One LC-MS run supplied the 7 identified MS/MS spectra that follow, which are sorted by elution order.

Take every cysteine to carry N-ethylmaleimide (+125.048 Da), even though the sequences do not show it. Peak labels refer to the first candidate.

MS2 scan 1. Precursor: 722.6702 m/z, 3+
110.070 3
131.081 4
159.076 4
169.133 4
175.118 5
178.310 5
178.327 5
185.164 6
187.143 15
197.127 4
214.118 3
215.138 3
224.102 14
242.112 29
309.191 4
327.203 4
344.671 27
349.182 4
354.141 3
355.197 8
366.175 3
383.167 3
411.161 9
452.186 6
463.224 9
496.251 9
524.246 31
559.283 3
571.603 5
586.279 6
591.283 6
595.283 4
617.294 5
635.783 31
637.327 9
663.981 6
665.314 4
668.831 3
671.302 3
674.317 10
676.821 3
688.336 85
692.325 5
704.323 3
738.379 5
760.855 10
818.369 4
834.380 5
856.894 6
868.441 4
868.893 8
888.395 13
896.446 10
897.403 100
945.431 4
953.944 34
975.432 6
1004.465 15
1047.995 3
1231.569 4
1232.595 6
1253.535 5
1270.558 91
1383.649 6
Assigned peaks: 175.118 [y1 +R]; 349.182 [y3 +SS]; 463.224 [y4 +N]; 591.283 [y5 +Q]; 688.336 [y6 +P]; 344.671 [y6(2+)]; 1270.558 [y11]; 635.783 [y11(2+)]; 1383.649 [y12 +I]; 692.325 [y12(2+)]; 760.855 [y13(2+) +H]; 818.369 [y14(2+) +D]; 868.893 [y15(2+) +T]; 897.403 [y16(2+) +G]; 953.944 [y17(2+) +I]; 1004.465 [y18(2+) +T]; 159.076 [b2 +AS]; 896.446 [b9]; 1253.535 [y11-NH3]; 888.395 [y16-H2O(2+)]; 945.431 [y17-NH3(2+)]; 242.112 [b3-H2O]; 355.197 [b4-H2O]; 131.081 [a2]; 187.143 [int TI-CO]; 197.127 [int TI-H2O]; 215.138 [int TI]; 354.141 [int TDH]; 366.175 [int DHI]; 411.161 [int GTDH]; 110.070 [H immonium]
Potential peptides:
1. ASTIGTDHIPSHNM[+15.9949]PQNSSR	fairly confident, 95%
Bond coverage: 13 of 19
Neutral mass: 2164.989 Da

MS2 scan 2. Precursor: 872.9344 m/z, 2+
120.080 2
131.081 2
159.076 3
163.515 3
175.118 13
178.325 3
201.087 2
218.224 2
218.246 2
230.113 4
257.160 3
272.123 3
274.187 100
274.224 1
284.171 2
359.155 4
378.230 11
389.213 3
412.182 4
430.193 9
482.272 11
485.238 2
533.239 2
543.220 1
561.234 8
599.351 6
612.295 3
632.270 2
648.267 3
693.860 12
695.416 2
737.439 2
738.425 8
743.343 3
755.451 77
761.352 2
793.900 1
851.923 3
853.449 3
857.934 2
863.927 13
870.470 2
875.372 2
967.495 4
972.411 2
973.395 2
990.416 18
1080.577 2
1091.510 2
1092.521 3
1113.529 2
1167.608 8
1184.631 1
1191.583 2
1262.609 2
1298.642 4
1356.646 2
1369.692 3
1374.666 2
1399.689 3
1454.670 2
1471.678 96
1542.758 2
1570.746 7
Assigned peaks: 175.118 [y1 +R]; 274.187 [y2 +V]; 389.213 [y3 +D]; 755.451 [y6 +PIR]; 870.470 [y7 +D]; 1184.631 [y10 +SLN]; 693.860 [y12(2+) +AM]; 793.900 [y14(2+) +AE]; 159.076 [b2 +SA]; 230.113 [b3 +A]; 359.155 [b4 +E]; 430.193 [b5 +A]; 561.234 [b6 +M]; 648.267 [b7 +S]; 761.352 [b8 +L]; 990.416 [b10 +ND]; 1356.646 [b13 +PIR]; 1471.678 [b14 +D]; 1570.746 [b15 +V]; 257.160 [y2-NH3]; 737.439 [y6-H2O]; 738.425 [y6-NH3]; 853.449 [y7-NH3]; 967.495 [y8-NH3]; 1080.577 [y9-NH3]; 1167.608 [y10-NH3]; 1298.642 [y11-NH3]; 1369.692 [y12-NH3]; 412.182 [b5-H2O]; 543.220 [b6-H2O]; 743.343 [b8-H2O]; 972.411 [b10-H2O]; 973.395 [b10-NH3]; 131.081 [a2]; 533.239 [a6]; 1542.758 [a15]; 863.927 [parent-H2O(2+)]; 201.087 [int AE]; 272.123 [int AAE]; 482.272 [int DPIR]
Potential peptides:
1. SAAEAMSLNDPIRDVR	confident, 99%
Bond coverage: 12 of 15
Neutral mass: 1743.854 Da

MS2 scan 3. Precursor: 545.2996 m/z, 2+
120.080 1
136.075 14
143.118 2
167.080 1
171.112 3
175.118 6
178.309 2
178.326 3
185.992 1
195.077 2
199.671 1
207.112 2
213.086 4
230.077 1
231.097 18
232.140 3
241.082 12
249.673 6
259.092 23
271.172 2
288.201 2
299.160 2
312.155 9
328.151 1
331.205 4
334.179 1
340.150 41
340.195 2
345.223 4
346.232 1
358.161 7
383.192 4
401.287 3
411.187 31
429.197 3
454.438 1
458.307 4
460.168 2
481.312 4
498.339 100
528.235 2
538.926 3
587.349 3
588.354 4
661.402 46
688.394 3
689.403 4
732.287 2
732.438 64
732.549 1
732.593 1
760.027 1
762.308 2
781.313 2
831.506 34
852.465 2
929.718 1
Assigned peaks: 175.118 [y1 +R]; 288.201 [y2 +L]; 401.287 [y3 +I]; 498.339 [y4 +P]; 249.673 [y4(2+)]; 661.402 [y5 +Y]; 331.205 [y5(2+)]; 732.438 [y6 +A]; 831.506 [y7 +V]; 259.092 [b2 +EE]; 358.161 [b3 +V]; 429.197 [b4 +A]; 481.312 [y4-NH3]; 241.082 [b2-H2O]; 340.150 [b3-H2O]; 411.187 [b4-H2O]; 231.097 [a2]; 143.118 [int VA-CO]; 171.112 [int VA]; 136.075 [Y immonium]
Potential peptides:
1. EEVAYPILR	confident, 99%
Bond coverage: 7 of 8
Neutral mass: 1088.585 Da
Likely interfering peptide: EDRDYTYTELLGR/3 at m/z 544.26, with 232.140 [y2]; 345.223 [y3]; 458.307 [y4]; 587.349 [y5]; 688.394 [y6]

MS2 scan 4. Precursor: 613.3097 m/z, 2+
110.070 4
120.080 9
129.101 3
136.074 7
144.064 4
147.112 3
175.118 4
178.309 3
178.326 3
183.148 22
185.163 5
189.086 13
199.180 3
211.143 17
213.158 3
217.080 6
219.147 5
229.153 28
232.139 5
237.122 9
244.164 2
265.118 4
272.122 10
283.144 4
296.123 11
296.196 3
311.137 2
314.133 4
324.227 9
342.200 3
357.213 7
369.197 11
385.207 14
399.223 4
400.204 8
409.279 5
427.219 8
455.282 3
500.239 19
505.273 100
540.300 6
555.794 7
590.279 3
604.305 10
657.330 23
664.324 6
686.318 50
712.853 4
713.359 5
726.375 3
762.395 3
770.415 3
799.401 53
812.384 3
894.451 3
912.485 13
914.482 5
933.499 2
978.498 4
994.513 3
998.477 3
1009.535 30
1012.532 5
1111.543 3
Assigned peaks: 175.118 [y1 +R]; 232.139 [y2 +G]; 369.197 [y3 +H]; 500.239 [y4 +M]; 686.318 [y5 +W]; 799.401 [y6 +L]; 400.204 [y6(2+)]; 912.485 [y7 +I]; 1009.535 [y8 +P]; 505.273 [y8(2+)]; 555.794 [y9(2+) +T]; 217.080 [b2 +DT]; 314.133 [b3 +P]; 427.219 [b4 +I]; 540.300 [b5 +L]; 726.375 [b6 +W]; 296.123 [b3-H2O]; 189.086 [a2]; 399.223 [a4]; 604.305 [parent-H2O(2+)]; 183.148 [int PI-CO]; 211.143 [int PI]; 324.227 [int PIL]; 110.070 [H immonium]
Potential peptides:
1. DTPILWMHGR	confident, 99%
Bond coverage: 9 of 9
Neutral mass: 1224.605 Da

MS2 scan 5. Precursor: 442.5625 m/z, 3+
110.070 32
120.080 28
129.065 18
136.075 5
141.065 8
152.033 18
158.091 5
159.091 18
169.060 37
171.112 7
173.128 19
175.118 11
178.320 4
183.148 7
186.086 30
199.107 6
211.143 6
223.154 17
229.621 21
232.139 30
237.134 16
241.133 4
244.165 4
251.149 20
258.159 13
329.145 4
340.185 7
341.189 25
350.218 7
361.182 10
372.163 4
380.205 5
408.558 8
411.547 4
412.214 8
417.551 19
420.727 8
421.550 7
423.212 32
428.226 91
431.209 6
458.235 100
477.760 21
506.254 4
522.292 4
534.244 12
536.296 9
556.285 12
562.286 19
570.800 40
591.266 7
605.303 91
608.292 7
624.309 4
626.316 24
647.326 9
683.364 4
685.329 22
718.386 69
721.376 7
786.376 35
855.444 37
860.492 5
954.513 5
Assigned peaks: 175.118 [y1 +R]; 232.139 [y2 +G]; 361.182 [y3 +E]; 458.235 [y4 +P]; 229.621 [y4(2+)]; 605.303 [y5 +F]; 718.386 [y6 +I]; 855.444 [y7 +H]; 428.226 [y7(2+)]; 954.513 [y8 +V]; 477.760 [y8(2+)]; 570.800 [y9(2+) +W]; 186.086 [b2 +GQ]; 372.163 [b3 +W]; 608.292 [b5 +VH]; 721.376 [b6 +I]; 562.286 [y9-NH3(2+)]; 626.316 [y10-NH3(2+)]; 169.060 [b2-NH3]; 591.266 [b5-NH3]; 158.091 [a2]; 223.154 [int HI-CO]; 237.134 [int VH]; 251.149 [int HI]; 350.218 [int VHI]; 423.212 [int WVH]; 536.296 [int WVHI]; 110.070 [H immonium]; 120.080 [F immonium]; 159.091 [W immonium]
Potential peptides:
1. GQWVHIFPEGR	confident, 99%
Bond coverage: 9 of 10
Neutral mass: 1324.666 Da

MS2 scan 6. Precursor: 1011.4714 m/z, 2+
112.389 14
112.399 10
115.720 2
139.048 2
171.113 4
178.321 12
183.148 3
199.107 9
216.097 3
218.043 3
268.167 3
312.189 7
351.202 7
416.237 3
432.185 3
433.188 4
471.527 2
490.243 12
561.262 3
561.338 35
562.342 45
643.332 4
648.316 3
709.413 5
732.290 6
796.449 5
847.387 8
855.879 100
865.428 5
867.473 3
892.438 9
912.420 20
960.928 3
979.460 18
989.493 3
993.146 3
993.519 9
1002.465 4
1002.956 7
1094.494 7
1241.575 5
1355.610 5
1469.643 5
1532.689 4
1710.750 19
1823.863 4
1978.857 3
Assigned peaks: 490.243 [y4]; 648.316 [y6 +SA]; 892.438 [y8 +PF]; 979.460 [y9 +S]; 1094.494 [y10 +D]; 1241.575 [y11 +F]; 1355.610 [y13 +GG]; 1469.643 [y14 +N]; 1710.750 [y17 +PGS]; 855.879 [y17(2+)]; 1823.863 [y18 +L]; 912.420 [y18(2+)]; 199.107 [b2 +TP]; 312.189 [b3 +L]; 1532.689 [b16]; 171.113 [a2]; 1002.465 [parent-H2O(2+)]; 1002.956 [parent-NH3(2+)]; 268.167 [int LPG]
Potential peptides:
1. TPLPGSNGGFDSPFSAPMSR	confident, 99%
Bond coverage: 10 of 19
Neutral mass: 2020.928 Da

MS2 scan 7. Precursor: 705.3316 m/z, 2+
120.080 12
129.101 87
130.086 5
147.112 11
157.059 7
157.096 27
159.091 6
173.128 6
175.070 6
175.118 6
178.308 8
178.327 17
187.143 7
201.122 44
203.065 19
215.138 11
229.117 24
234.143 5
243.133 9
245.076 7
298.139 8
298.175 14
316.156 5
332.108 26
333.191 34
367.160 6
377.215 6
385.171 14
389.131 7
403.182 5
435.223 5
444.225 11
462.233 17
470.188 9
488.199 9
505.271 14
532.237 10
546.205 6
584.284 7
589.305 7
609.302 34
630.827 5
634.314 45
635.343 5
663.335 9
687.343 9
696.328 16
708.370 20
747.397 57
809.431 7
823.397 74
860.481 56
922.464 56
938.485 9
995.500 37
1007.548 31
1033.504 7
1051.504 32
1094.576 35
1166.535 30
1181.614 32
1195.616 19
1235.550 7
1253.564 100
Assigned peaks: 147.112 [y1 +K]; 333.191 [y2 +W]; 462.233 [y3 +E]; 609.302 [y4 +F]; 708.370 [y5 +V]; 823.397 [y6 +D]; 922.464 [y7 +V]; 1051.504 [y8 +E]; 1166.535 [y9 +D]; 1253.564 [y10 +S]; 157.096 [b2 +GV]; 488.199 [b5 +SDE]; 130.086 [y1-NH3]; 444.225 [y3-H2O]; 1033.504 [y8-H2O]; 1235.550 [y10-H2O]; 470.188 [b5-H2O]; 129.101 [a2]; 696.328 [parent-H2O(2+)]; 175.070 [int SD-CO]; 203.065 [int SD]; 245.076 [int DE]; 332.108 [int SDE]; 120.080 [F immonium]; 159.091 [W immonium]
Potential peptides:
1. GVSDEVDVFEWK	confident, 99%
Bond coverage: 10 of 11
Neutral mass: 1408.649 Da
Likely interfering peptide: DLSSFLIEQTTR/2 at m/z 705.37, with 175.118 [y1]; 229.117 [b2]; 377.215 [y3]; 403.182 [b4]; 505.271 [y4]; 634.314 [y5]; 663.335 [b6]; 747.397 [y6]; 860.481 [y7]; 1007.548 [y8]; 1094.576 [y9]; 1181.614 [y10]

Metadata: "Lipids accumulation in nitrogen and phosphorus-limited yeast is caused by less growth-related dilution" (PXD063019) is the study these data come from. The study covers Yarrowia lipolytica and Rhodotorula toruloides. The sample: strain: IFO0880; material: cells; method: label-free data-dependent acquisition, Orbitrap Fusion Lumos. Digested with trypsin. The peptide ions were fragmented by HCD.